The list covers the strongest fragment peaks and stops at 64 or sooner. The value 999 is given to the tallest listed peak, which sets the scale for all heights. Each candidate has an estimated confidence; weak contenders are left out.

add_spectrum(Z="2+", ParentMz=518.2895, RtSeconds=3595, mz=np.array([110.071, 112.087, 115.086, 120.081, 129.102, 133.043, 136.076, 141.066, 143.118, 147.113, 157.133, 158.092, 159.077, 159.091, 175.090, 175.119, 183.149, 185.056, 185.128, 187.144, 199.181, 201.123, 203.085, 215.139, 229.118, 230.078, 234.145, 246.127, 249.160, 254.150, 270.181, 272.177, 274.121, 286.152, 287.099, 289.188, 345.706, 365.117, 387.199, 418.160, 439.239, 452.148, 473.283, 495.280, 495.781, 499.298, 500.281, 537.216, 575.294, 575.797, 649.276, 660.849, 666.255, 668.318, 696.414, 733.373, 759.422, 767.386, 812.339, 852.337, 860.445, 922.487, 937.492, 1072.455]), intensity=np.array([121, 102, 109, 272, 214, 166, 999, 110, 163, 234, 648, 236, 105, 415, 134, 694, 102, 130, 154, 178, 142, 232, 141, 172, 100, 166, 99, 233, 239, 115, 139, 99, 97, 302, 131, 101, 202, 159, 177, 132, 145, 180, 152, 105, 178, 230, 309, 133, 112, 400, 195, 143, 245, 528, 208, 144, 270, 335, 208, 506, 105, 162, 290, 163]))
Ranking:
1) IYDILEAAK 0.60
Explained peaks: immonium Y 136.08 | y7 759.42 | a2 249.16 | y1 147.11 | y2-NH3 201.12 | y1-H2O 129.10 | y8 922.49 | y3 289.19

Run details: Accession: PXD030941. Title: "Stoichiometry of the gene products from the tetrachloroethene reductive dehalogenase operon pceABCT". Species: Dehalobacter restrictus. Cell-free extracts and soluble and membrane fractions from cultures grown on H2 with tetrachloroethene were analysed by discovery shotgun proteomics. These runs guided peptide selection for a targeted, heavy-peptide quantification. Digestion protease: trypsin. Fragment spectra were generated by HCD and measured on Orbitrap Exploris 480.